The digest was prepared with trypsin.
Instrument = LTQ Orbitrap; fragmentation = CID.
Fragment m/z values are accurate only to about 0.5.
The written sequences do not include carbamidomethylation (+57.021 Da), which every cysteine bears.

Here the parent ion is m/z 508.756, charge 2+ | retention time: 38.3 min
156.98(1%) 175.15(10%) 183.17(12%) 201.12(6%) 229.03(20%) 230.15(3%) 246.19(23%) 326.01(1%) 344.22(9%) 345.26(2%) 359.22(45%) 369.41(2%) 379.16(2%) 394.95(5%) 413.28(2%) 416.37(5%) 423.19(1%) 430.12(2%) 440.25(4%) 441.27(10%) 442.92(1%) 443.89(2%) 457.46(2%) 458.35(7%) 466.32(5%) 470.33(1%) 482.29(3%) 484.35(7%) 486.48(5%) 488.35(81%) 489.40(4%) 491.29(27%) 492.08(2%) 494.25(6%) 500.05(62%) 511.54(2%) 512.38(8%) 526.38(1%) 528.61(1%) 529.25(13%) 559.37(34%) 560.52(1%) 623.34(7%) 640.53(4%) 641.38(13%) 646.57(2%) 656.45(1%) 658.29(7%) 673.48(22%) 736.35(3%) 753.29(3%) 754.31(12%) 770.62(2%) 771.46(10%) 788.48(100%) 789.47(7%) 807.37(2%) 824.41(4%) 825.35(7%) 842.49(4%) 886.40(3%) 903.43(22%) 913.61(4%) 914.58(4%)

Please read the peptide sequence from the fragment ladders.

The precursor's neutral mass is 1015.497 Da, given m/z 508.756 and charge 2+.

y ions: C-terminus first, starting mass water plus a proton (19.018):
y1 175.15: +156.13 = R
y2 246.19: +71.04 = A
y3 359.22: +113.03 = L/I
y4 488.35: +129.13 = E
y5 559.37: +71.02 = A
y6 673.48: +114.11 = N
y7 788.48: +115.00 = D
y8 903.43: +114.95 = D
Remaining mass between the last y ion and MH+: 113.07 = L/I

b ladder, starting at 1.007 for a proton, read from the N-terminus:
b2 229.03: +228.02 = possibly D + L/I, or E + V, or M + P, or N + N
b3 344.22: +115.19 = D
b4 458.35: +114.13 = N
b5 529.25: +70.90 = A
b6 658.29: +129.04 = E
b7 771.46: +113.17 = L/I
b8 842.49: +71.03 = A
Delta mass, final b ion to full peptide (MH+ minus water): 156.00 = R

Matched peptide: LDDNAELAR. Calculated mass: 1015.493 Da. The mass differences alone cannot distinguish L from I.

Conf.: very high
Peak labels:
- y7, 788.48
- y4, 488.35
- parent-H2O²⁺, 500.05
- y3, 359.22
- y5, 559.37
- y2, 246.19
- y6, 673.48
- y8, 903.43
- b2, 229.03
- b5, 529.25
- b6-NH3, 641.38
- b7-NH3, 754.31
- y1, 175.15
- b7, 771.46
- b4-NH3, 441.27
- b3, 344.22
- b5-NH3, 512.38
- b4, 458.35
- b6, 658.29
- b8-NH3, 825.35
- y7 13C, 789.47
- a2, 201.12
- b8, 842.49
- b4-H2O, 440.25
- b8-H2O, 824.41
- y4 13C, 489.40
- b7-H2O, 753.29
- y8-NH3, 886.40
- y5 13C, 560.52